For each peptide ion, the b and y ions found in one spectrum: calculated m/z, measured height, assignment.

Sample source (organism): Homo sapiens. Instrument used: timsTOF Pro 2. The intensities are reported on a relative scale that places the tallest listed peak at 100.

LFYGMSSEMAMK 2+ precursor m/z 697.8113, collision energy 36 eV
481.245|100 = b4
696.305|32 = y6
783.338|44 = y7
914.378|51 = y8
971.399|38 = y9
1134.463|85 = y10
1281.531|5 = y11

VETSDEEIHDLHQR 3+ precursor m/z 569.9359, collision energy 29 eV
229.118|38 = b2
303.178|32 = y2
330.166|27 = b3
440.236|47 = y3
459.749|33 = y7++
524.270|29 = y8++
553.320|24 = y4
578.244|25 = b10++
588.791|32 = y9++
646.305|36 = y10++
668.347|32 = y5
689.821|29 = y11++
740.345|100 = y12++
790.310|16 = b7
804.866|48 = y13++
805.406|35 = y6
918.490|24 = y7
1040.453|24 = b9
1047.533|29 = y8
1479.682|18 = y12

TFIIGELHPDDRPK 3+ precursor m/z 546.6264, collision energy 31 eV
249.123|8 = b2
362.207|3 = b3
364.190|61 = y6++
400.267|33 = y3
489.262|44 = y8++
515.294|27 = y4
582.294|75 = y10++
630.321|27 = y5
638.836|31 = y11++
661.356|33 = b6
695.378|100 = y12++
727.373|31 = y6
768.912|35 = y13++
864.432|39 = y7
977.516|26 = y8
1163.580|20 = y10

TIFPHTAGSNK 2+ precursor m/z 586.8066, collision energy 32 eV
362.207|56 = b3
405.209|51 = y4
476.246|85 = y5
577.294|100 = y6
596.319|62 = b5
697.367|88 = b6
714.353|77 = y7
811.406|79 = y8
958.474|66 = y9
1026.500|53 = b10
1071.558|35 = y10

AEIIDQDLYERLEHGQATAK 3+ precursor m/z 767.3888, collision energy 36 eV
314.171|58 = b3
427.255|33 = b4
575.315|36 = y6
620.326|16 = y11++
670.341|18 = b6
673.833|25 = b11++
712.374|42 = y7
758.399|28 = y13++
785.368|22 = b7
815.913|36 = y14++
863.426|33 = b14++
879.942|27 = y15++
937.456|51 = y16++
991.484|27 = b17++
993.998|100 = y17++
1050.540|55 = y18++
1077.527|24 = b19++
1115.061|21 = y19++
1239.644|18 = y11

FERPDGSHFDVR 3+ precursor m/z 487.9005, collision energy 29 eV
274.187|100 = y2
337.174|89 = y5++
389.214|24 = y3
409.201|70 = y7++
463.709|57 = b8++
536.283|58 = y4
593.292|84 = y10++
594.757|64 = b10++
645.299|45 = b5
657.813|59 = y11++
673.342|50 = y5
702.321|33 = b6
789.353|62 = b7
817.395|66 = y7
926.411|56 = b8